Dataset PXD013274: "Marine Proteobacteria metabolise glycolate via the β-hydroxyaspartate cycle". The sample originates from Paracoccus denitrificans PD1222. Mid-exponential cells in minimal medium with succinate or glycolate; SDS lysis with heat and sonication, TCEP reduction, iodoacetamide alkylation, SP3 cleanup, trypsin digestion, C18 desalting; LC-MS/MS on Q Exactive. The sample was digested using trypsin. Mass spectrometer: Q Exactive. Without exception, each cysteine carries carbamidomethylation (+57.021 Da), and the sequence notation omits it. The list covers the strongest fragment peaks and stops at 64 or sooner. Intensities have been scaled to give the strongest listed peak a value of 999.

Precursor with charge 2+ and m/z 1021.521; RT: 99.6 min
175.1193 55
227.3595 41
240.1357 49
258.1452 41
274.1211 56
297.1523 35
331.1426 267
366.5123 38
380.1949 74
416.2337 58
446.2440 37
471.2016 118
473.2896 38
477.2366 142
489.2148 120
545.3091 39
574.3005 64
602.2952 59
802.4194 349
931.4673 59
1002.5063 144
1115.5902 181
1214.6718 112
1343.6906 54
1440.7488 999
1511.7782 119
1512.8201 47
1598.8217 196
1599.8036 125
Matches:
1) LCGLSAPEVLAEPATWTAR: 99%
Formula: C90H144N24O28S; Theoretical neutral mass: 2041.0303 Da; Bonds covered: 12 of 18; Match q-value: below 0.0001; From protein: HTH DNA binding domain-containing protein (Pden_2911, A1B651); Position in protein: 179-197; Protein's organism: Paracoccus denitrificans; Observed mass: 2041.027 Da
Fragment assignments: 1440.75 = y13; 802.42 = y7; 331.14 = b3; 1598.82 = y15; 1115.59 = y10; 1002.51 = y9; 1511.78 = y14; 1214.67 = y11; 574.30 = a6; 602.30 = b6; 931.47 = y8; 274.12 = b2; 175.12 = y1; 1343.69 = y12; 240.14 = internal GLS-H2O; 258.15 = internal GLS